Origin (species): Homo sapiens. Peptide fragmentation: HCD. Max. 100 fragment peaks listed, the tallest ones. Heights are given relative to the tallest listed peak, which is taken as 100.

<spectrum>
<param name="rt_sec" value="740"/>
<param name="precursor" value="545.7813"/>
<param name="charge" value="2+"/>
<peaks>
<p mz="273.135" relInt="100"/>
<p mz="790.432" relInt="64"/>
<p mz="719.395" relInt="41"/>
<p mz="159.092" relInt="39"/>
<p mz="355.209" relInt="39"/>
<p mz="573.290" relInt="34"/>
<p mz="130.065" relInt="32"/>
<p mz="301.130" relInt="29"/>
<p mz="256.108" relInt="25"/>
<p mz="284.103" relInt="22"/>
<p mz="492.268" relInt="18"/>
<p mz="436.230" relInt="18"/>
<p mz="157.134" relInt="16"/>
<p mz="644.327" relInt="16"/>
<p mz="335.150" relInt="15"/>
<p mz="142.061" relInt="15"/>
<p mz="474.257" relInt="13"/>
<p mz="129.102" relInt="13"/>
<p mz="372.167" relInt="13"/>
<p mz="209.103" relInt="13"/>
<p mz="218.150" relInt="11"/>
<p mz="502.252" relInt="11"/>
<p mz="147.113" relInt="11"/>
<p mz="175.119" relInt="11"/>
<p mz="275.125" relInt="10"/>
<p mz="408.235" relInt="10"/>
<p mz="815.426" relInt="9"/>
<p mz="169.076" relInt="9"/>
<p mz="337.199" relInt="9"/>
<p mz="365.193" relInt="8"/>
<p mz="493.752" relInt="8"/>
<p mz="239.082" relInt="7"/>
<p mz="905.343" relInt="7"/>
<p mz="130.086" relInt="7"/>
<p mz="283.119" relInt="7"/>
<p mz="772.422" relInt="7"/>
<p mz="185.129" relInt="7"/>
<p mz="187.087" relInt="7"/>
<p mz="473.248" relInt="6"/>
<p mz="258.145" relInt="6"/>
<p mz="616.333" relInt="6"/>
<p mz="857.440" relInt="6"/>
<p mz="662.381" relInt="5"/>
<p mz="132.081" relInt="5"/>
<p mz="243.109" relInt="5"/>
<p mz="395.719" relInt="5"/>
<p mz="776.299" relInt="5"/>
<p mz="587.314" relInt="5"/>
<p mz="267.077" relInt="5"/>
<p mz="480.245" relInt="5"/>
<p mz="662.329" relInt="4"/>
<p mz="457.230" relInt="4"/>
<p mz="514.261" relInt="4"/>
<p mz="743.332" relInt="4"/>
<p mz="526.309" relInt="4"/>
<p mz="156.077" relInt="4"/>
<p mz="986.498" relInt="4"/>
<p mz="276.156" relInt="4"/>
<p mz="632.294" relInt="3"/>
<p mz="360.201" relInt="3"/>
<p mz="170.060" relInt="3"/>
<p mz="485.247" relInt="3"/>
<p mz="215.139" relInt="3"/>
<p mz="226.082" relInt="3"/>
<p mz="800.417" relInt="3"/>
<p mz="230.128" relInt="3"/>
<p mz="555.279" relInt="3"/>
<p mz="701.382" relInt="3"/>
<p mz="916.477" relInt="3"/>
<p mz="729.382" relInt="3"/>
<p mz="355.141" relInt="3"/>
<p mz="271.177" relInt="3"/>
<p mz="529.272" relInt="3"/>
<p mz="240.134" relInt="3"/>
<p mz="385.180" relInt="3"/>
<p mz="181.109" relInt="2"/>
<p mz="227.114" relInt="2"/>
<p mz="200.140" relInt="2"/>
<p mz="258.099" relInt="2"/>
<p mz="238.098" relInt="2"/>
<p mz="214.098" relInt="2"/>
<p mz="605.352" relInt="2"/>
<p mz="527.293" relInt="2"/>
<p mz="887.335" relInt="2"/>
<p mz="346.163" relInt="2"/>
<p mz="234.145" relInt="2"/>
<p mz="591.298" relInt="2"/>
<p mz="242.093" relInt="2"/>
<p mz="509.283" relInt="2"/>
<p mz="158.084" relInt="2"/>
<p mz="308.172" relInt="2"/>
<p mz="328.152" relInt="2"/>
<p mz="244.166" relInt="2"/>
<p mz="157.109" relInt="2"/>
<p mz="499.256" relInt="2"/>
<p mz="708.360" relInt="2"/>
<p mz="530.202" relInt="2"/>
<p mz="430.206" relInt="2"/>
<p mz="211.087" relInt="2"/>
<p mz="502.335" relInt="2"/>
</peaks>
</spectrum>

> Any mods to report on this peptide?
None.

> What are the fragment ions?
- 147.11: y1 +K
- 218.15: y2 +A
- 355.21: y3 +H
- 492.27: y4 +H
- 605.35: y5 +L
- 719.40: y7 +GG
- 360.20: y7 2+
- 790.43: y8 +A
- 395.72: y8 2+
- 301.13: b2 +NW
- 372.17: b3 +A
- 129.10: y1-H2O
- 130.09: y1-NH3
- 200.14: y2-H2O
- 337.20: y3-H2O
- 474.26: y4-H2O
- 480.25: y9-NH3 2+
- 283.12: b2-H2O
- 284.10: b2-NH3
- 355.14: b3-NH3
- 273.14: a2
- 181.11: int HA-CO
- 209.10: int HA
- 275.13: int HH
- 308.17: int GLH
- 346.16: int HHA
- 365.19: int GGLH
- 159.09: imm(W)

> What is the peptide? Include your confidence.
NWAGGLHHAK
Match confidence: 99%

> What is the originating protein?
Histone deacetylase 1 (HDAC1, Q13547), residues 134 to 143 (other genes whose proteins hold it: 2).

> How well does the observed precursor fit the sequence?
The theoretical m/z is 545.7807, which gives an error of +1.1 ppm.